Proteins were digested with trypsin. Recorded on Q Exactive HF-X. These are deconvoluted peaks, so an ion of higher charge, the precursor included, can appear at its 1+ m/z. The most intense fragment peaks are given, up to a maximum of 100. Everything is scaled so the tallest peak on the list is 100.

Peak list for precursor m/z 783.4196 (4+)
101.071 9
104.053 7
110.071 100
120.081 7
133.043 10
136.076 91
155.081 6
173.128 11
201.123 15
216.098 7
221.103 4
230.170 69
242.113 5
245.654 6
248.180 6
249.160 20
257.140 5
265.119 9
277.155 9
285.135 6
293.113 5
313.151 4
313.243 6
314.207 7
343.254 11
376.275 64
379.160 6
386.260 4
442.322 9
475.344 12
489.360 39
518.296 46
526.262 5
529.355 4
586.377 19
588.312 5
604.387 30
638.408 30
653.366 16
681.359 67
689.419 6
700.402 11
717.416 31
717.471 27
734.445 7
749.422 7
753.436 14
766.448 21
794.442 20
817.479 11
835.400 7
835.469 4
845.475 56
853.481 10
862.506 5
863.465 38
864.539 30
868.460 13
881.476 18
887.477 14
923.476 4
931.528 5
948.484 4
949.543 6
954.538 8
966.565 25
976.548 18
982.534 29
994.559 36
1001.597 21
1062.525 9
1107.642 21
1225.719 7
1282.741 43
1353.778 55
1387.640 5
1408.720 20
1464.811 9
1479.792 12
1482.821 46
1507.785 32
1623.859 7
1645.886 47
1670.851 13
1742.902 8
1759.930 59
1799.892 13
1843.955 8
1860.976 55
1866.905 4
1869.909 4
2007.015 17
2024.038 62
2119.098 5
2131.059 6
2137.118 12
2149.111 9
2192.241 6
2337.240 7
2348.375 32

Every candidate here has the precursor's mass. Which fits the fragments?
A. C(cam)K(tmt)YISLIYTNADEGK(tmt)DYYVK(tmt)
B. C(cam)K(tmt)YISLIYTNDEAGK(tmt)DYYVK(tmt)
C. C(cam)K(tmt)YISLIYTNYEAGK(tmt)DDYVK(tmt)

Candidate C. Matched fragment ions of the b and y series: 15 for A, 15 for B and 21 for C.

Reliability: strong
Matched peaks: 133.043 a(1), 136.076 immonium Y, 173.128 internal IS-28, 201.123 internal IS, 216.098 internal TN, 230.170 cleaved tag, 249.160 internal YI-28, 265.119 internal YT, 277.155 internal YI, 293.113 internal YE, 314.207 internal ISL, 376.275 y(1), 379.160 internal YTN, 475.344 y(2), 518.296 b(2), 638.408 y(3), 653.366 a(3), 681.359 b(3), 753.436 y(4), 766.448 a(4), 794.442 b(4), 853.481 a(5), 863.465 b(5)-18, 868.460 y(5), 881.476 b(5), 966.565 a(6), 976.548 b(6)-18, 994.559 b(6), 1107.642 b(7), 1225.719 y(6), 1282.741 y(7), 1353.778 y(8), 1464.811 y(9)-18, 1482.821 y(9), 1645.886 y(10), 1742.902 y(11)-17, 1759.930 y(11), 1843.955 y(12)-17, 1860.976 y(12), 2007.015 y(13)-17, 2024.038 y(13), 2119.098 y(14)-18, 2137.118 y(14), 2337.240 y(16)
Probably co-isolated: (tmt)-LVSGMQHPGSAGGVYETTQHFIDIK(tmt)/4 at m/z 783.42, with 442.322 b(2), 489.360 y(2), 529.355 b(3), 586.377 b(4), 604.387 y(3), 717.416 b(5), 717.471 y(4), 845.475 b(6), 864.539 y(5), 982.534 b(7), 1001.597 y(6), 1408.720 b(13), 1507.785 b(14), 1623.859 y(11), 1670.851 b(15), 1799.892 b(16), 2149.111 y(18)